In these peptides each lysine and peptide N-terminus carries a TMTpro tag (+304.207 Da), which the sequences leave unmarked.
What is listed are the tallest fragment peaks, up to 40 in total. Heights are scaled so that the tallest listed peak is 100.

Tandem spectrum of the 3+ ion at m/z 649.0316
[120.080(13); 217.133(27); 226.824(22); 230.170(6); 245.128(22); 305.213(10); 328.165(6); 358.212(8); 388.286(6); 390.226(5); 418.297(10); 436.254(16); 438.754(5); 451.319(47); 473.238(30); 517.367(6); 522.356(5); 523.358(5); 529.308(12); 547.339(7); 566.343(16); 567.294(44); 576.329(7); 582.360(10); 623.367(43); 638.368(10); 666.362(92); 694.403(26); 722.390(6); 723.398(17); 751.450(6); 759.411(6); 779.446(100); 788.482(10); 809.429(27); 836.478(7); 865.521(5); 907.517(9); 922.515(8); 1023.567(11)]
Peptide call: MMVLPFLDAGDK
Certainty: 0.99
Molecular formula: C76[13C]14H147N15[15N]4O23S2; Calculated monoisotopic mass: 1944.0710 Da; Precursor mass error: +1.0 ppm; Matched intensity: 76%; Bonds covered: 10 of 11; From protein: Flagellar assembly protein T C-terminal domain-containing protein (Bd2076, Q6MLD6); Position in protein: 49-60; Taxon: Bdellovibrio bacteriovorus
Peak labels: 779.45 is b4 | 666.36 is b3 | 451.32 is y1 | 567.29 is b2 | 623.37 is y3 | 473.24 is internal PFLD | 217.13 is internal PF-CO | 809.43 is y5 | 694.40 is y4 | 245.13 is internal PF | 566.34 is y2 | 436.25 is b1 | 120.08 is immonium F | 1023.57 is b6 | 305.21 is intact tag | 638.37 is a3 | 922.52 is y6 | 358.21 is internal LPF | 751.45 is a4

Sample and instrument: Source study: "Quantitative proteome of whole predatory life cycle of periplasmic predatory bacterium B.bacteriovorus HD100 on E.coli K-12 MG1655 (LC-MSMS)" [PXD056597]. Sample: Bdellovibrio bacteriovorus HD100. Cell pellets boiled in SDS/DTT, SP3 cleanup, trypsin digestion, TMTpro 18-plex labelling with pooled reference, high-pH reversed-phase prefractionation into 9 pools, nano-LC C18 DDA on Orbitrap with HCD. Recorded for this sample: strain: HD100 and K-12 MG1655; material: cell pellet; genotype: wild type; medium: Ca/HEPES buffer. Digestion protease: trypsin. Spectra from Orbitrap Fusion Lumos.